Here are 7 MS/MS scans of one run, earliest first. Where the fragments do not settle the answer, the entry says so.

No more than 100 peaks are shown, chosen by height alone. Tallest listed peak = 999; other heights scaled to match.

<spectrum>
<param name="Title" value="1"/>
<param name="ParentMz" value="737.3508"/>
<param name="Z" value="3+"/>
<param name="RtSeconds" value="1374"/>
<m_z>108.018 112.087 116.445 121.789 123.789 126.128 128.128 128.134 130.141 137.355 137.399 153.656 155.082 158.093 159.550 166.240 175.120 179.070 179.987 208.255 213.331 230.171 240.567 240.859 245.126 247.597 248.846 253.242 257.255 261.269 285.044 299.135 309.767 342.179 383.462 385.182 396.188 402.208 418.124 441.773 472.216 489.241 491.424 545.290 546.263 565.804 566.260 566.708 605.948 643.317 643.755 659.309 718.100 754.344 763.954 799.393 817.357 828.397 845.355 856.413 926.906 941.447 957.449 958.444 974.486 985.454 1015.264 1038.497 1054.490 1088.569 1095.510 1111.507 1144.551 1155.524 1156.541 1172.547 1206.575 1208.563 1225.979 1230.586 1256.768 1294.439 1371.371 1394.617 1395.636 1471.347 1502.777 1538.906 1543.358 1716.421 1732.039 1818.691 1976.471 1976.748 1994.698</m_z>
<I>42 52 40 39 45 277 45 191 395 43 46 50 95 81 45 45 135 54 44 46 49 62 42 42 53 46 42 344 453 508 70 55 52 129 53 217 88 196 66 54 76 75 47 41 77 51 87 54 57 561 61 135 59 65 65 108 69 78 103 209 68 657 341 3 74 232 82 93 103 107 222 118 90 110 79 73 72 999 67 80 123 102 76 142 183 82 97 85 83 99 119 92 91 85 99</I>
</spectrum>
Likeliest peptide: (tmt)-GNSGRDGEP(ox)GPP(ox)GQPGSP(ox)GGR
Estimated probability: 0.75
Alternatives: n/a
Peak annotations:
y13+ 1208.563
y10+ 941.447
y7+ 643.317
tag reporter 130.141
tag reporter 126.128
b8-NH3+ 985.454
y12+ 1095.510
y4-NH3+ 385.182
b7-NH3+ 856.413
y4+ 402.208
tag reporter 128.134
y15+ 1394.617
y1+ 175.120
b10-NH3+ 1155.524
b6-NH3+ 799.393
internal-GP 155.082
y11+ 1038.497
a10+ 1144.551
internal-PP(ox)GQ 396.188
internal-P(ox)GPP(ox)GQ 566.260
y1-NH3+ 158.093
y9+ 828.397
y6+ 546.263
y5-NH3+ 472.216
y5+ 489.241
b10+ 1172.547
y8-NH3+ 754.344
intact tag 230.171
internal-P(ox)GQ 299.135
y5++ 245.126
imm R-NH3 112.087
tag reporter 128.128
b4+ 545.290

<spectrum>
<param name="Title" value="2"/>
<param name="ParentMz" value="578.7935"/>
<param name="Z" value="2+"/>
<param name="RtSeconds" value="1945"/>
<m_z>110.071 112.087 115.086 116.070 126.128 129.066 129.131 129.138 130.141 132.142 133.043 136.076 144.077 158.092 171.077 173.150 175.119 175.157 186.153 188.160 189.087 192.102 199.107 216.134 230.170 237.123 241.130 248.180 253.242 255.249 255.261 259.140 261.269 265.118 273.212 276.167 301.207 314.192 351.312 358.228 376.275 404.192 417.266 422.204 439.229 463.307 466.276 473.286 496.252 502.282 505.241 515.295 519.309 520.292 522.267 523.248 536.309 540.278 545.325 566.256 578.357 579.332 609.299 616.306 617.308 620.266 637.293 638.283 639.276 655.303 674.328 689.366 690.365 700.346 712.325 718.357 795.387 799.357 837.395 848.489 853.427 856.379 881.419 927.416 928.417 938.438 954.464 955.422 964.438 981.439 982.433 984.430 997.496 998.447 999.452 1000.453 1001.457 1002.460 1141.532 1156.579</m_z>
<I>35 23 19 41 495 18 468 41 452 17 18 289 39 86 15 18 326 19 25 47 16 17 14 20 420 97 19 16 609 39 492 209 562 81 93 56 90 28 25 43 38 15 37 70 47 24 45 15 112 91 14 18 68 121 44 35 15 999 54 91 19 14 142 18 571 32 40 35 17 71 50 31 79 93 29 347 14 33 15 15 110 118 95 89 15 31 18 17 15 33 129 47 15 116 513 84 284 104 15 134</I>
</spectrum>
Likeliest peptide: (tmt)-AGSGN(deam)TYTR
Estimated probability: 0.99
Alternatives: n/a
Modified residues: a TMT 6/10/11-plex tag on the N-terminus and deamidation on N5
Peak annotations:
y4+ 540.278
b5+ 617.308
tag reporter 126.128
tag reporter 129.131
tag reporter 130.141
intact tag 230.170
b6+ 718.357
y1+ 175.119
imm Y 136.076
y2-NH3+ 259.140
parent+ 1156.579
y8+ 856.379
a7+ 853.427
internal-TY-CO 237.123
b7+ 881.419
a1+ 273.212
b6-H2O+ 700.346
b4+ 502.282
b1+ 301.207
y1-NH3+ 158.092
internal-TY 265.118
a6+ 690.365
y5+ 655.303
y3-NH3+ 422.204
y2+ 276.167
y3+ 439.229
y4-H2O+ 522.267
b2+ 358.228
tag reporter 129.138
y5-H2O+ 637.293
a3+ 417.266
y4-NH3+ 523.248
y5-NH3+ 638.283
y7+ 799.357
y6+ 712.325
imm R-NH3 112.087

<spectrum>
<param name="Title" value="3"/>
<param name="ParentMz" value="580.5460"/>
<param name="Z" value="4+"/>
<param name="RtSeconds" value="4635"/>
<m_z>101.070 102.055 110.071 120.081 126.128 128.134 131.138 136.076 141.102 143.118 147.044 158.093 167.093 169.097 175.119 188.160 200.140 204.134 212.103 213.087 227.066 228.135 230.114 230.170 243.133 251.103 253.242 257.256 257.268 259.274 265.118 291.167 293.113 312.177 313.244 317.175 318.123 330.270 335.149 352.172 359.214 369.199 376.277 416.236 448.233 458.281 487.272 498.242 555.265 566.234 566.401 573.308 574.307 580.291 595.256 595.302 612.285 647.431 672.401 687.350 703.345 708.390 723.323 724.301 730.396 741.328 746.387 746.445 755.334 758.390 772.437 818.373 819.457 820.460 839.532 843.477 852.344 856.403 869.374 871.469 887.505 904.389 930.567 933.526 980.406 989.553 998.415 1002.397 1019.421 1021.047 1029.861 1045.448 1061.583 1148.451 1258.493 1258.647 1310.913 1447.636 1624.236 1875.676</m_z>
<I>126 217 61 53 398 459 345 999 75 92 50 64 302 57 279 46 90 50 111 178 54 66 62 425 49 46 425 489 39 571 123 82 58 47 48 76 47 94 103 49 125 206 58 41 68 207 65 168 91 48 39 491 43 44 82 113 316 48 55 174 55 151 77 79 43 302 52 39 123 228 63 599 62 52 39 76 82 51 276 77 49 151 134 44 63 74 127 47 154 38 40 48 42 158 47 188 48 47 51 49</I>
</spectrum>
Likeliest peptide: (tmt)-EVDK(tmt)IQEDYENEH(cam)R
Estimated probability: 0.75
Alternatives: n/a
Peak annotations:
imm Y 136.076
b3+ 573.308
tag reporter 128.134
intact tag 230.170
tag reporter 126.128
tag reporter 131.138
y4+ 612.285
y5+ 741.328
y1+ 175.119
imm E 102.055
b2+ 458.281
y2+ 369.199
y3+ 498.242
y8+ 1148.451
y7+ 1019.421
y6+ 904.389
b8++ 708.390
b4+ 930.567
imm Q 101.070
b1+ 359.214
y4-NH3+ 595.256
y5-NH3+ 724.301
y5-H2O+ 723.323
y1-NH3+ 158.093
imm H 110.071
y2-NH3+ 352.172
y7-NH3+ 1002.397
b3+ isotope 574.307

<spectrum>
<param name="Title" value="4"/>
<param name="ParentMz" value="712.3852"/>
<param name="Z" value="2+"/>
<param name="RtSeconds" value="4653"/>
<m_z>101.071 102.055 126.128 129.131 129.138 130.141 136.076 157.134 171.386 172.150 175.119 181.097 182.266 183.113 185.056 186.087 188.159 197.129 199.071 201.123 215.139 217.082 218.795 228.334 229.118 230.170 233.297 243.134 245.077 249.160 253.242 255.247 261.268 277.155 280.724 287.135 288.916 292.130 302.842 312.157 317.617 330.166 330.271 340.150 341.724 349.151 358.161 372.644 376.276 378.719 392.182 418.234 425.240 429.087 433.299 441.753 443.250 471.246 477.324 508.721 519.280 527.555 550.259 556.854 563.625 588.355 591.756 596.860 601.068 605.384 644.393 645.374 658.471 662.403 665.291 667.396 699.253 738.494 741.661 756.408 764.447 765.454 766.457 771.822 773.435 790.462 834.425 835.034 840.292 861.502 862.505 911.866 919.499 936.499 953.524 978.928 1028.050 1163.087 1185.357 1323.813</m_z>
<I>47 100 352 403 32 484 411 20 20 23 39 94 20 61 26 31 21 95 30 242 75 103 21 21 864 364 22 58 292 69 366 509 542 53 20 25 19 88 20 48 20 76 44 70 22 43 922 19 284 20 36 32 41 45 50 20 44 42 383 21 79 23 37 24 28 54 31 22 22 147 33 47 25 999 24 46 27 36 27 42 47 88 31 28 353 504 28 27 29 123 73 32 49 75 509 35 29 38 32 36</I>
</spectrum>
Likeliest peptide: LDEIYQGQTK(tmt)
Estimated probability: 0.99
Alternatives: n/a
Modified residues: a TMT 6/10/11-plex tag on K10
Peak annotations:
y4+ 662.403
b3+ 358.161
b2+ 229.118
y6+ 953.524
y5+ 790.462
tag reporter 130.141
imm Y 136.076
tag reporter 129.131
y2+ 477.324
intact tag 230.170
y5-NH3+ 773.435
tag reporter 126.128
internal-DE 245.077
y1+ 376.276
a2+ 201.123
y3+ 605.384
internal-DE-CO 217.082
imm E 102.055
internal-YQ 292.130
a3+ 330.166
y6-NH3+ 936.499
internal-EI-CO 215.139
b3-H2O+ 340.150
internal-IY-CO 249.160
internal-EI 243.134
y3-NH3+ 588.355
internal-IY 277.155
imm Q 101.071
y4-NH3+ 645.374
a4+ 443.250
internal-YQG 349.151
b4+ 471.246
y4-H2O+ 644.393
tag reporter 129.138
internal-QG 186.087
internal-GQT 287.135

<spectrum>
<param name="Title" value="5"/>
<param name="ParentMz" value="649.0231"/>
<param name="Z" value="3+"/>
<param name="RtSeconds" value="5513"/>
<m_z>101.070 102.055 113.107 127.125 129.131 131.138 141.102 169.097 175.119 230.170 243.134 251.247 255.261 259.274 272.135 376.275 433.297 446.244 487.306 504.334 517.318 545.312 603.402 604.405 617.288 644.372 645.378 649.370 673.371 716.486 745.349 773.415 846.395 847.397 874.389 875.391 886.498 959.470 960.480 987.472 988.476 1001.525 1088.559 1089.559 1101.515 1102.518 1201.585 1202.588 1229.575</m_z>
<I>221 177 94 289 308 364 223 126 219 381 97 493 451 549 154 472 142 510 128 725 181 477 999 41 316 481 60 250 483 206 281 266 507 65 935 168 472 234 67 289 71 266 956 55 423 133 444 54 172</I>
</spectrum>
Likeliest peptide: RTETEQELNQIVQK(tmt)
Estimated probability: 0.99
Alternatives: n/a
Modified residues: a TMT 6/10/11-plex tag on K14
Peak annotations:
y3+ 603.402
b7+ 874.389
y2+ 504.334
a7+ 846.395
y1+ 376.275
a10+ 1201.585
b9+ 1101.515
intact tag 230.170
tag reporter 131.138
b5+ 617.288
tag reporter 129.131
tag reporter 127.125
b8+ 987.472
b6+ 745.349
imm Q 101.070
y4+ 716.486
imm E 102.055
b10+ 1229.575
b7+ isotope 875.391
b9+ isotope 1102.518
y2-NH3+ 487.306
b8+ isotope 988.476
a7+ isotope 847.397
a10+ isotope 1202.588
y3+ isotope 604.405

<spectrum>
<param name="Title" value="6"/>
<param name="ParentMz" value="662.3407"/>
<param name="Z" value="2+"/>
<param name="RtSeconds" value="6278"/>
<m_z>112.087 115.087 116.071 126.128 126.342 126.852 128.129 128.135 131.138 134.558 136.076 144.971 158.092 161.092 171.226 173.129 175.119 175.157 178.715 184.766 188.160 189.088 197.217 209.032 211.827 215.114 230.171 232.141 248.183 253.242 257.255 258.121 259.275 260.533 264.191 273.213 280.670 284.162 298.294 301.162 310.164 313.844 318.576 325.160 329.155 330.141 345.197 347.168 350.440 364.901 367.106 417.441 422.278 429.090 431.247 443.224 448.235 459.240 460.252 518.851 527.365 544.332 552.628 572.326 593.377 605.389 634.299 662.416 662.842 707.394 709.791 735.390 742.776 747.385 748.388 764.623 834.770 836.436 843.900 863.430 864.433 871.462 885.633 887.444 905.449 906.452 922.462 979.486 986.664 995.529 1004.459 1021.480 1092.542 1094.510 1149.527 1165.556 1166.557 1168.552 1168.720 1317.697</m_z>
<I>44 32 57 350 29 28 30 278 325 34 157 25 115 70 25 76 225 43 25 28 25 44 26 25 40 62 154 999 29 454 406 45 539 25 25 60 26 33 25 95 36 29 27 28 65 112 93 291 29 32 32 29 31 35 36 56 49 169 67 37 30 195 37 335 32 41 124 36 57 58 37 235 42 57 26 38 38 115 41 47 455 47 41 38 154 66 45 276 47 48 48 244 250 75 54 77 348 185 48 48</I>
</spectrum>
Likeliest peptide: (tmt)-DGGLYELN(deam)GR
Estimated probability: 0.99
Alternatives: n/a
Modified residues: a TMT 6/10/11-plex tag on the N-terminus and deamidation on N8
Peak annotations:
y2+ 232.141
b6+ 864.433
tag reporter 126.128
b4+ 572.326
tag reporter 131.138
y3+ 347.168
tag reporter 128.135
y9+ 979.486
b8+ 1092.542
b5+ 735.390
y1+ 175.119
a4+ 544.332
b3+ 459.240
imm Y 136.076
intact tag 230.171
y1-NH3+ 158.092
a6+ 836.436
y3-NH3+ 330.141
b1+ 345.197
y4+ 460.252
y3-H2O+ 329.155
y2-NH3+ 215.114
a5+ 707.394
y4-NH3+ 443.224
y8+ 922.462
imm R-NH3 112.087
a3+ 431.247
tag reporter 128.129

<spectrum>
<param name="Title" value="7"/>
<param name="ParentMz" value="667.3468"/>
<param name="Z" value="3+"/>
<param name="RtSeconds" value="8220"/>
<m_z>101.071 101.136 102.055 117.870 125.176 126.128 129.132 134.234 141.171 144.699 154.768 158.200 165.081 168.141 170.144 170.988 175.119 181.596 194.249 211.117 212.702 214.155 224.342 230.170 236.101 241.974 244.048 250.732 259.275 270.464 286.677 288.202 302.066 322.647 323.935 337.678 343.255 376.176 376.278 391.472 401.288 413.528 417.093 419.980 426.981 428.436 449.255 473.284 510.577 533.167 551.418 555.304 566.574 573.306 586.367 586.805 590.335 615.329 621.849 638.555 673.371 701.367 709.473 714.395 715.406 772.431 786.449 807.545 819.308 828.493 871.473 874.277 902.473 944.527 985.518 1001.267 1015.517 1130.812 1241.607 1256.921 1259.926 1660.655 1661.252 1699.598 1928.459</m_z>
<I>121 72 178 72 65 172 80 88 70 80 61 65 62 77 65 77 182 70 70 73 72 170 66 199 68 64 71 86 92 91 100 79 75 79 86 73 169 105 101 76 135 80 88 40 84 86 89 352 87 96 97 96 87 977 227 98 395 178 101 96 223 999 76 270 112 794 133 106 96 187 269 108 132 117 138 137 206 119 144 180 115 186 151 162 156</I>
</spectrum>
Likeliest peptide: (tmt)-LN(deam)DQLGNNEGELANLR
Estimated probability: 0.95
Alternatives: n/a
Modified residues: a TMT 6/10/11-plex tag on the N-terminus and deamidation on N2
Peak annotations:
b4+ 701.367
b3+ 573.306
y7+ 772.431
y4+ 473.284
b6+ 871.473
y5+ 586.367
a4+ 673.371
y9+ 1015.517
intact tag 230.170
y1+ 175.119
imm E 102.055
tag reporter 126.128
b1+ 343.255
b7+ 985.518
imm Q 101.071
tag reporter 129.132
y2+ 288.202

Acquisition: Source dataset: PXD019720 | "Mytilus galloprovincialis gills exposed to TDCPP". Sampled organism(s): Mytilus galloprovincialis. Conditions of this sample: run type: fraction series; material: gills; mixed conditions: control, solvent control (acetone) and TDCPP 10 µg/L at 7 and 28 days; extract: high pH reversed-phase peptide fraction; fraction: fraction 1. Proteins were digested with trypsin. Acquired on LTQ Orbitrap Elite.